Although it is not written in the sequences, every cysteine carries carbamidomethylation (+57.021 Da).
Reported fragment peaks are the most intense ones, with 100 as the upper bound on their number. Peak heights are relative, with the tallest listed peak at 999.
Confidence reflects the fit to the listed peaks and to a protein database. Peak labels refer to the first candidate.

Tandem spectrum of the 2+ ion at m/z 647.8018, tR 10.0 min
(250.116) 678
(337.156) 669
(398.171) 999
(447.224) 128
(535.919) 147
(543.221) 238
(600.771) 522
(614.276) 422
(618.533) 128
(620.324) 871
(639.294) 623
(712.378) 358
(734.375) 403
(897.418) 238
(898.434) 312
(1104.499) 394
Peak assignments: 620.324 y5, 734.375 y6, 897.418 y7, 398.171 b3, 543.221 b4-H2O, 639.294 precursor-NH3²⁺
Ranked matches: {"SFYYNHAQHK": 0.90}
Modified residues: none
Calculated monoisotopic mass: 1293.5891 Da
Precursor mass error: -0.0 ppm
Bond coverage: 3 of 9
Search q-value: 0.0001
Source protein: Shikimate kinase (aroK, A5FNY2)
Taxon: Flavobacterium johnsoniae
Observed mass: 1293.589 Da

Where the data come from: This sample is of Flavobacterium johnsoniae origin. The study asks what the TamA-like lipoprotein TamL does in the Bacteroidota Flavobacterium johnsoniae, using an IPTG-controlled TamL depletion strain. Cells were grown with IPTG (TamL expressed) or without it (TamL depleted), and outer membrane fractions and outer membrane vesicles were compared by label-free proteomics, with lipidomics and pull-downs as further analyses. Sample conditions: medium: CYE medium. The digesting enzyme was trypsin. Measurements were performed with timsTOF Pro as the instrument.